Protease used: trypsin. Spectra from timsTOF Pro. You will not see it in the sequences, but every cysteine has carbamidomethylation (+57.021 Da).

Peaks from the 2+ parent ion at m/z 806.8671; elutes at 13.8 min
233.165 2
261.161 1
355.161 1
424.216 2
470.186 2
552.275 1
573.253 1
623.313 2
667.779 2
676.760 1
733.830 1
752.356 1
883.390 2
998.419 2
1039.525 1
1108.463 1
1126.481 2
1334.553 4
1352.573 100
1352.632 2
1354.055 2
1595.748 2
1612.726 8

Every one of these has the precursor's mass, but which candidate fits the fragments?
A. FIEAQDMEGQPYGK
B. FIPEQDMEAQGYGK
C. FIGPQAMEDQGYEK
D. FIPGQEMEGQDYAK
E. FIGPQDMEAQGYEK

Pick B, FIPEQDMEAQGYGK. Match counts for b and y ions: 2 for A, 9 for B, 2 for C, 2 for D and 2 for E.

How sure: 99%
Peaks accounted for: 233.165 a2, 261.161 b2, 355.161 internal-PEQ, 424.216 y4, 470.186 internal-PEQD, 552.275 y5, 623.313 y6, 667.779 y12-H2O++, 752.356 y7, 883.390 y8, 998.419 y9, 1108.463 y10-H2O, 1126.481 y10, 1334.553 y12-H2O, 1352.573 y12, 1612.726 parent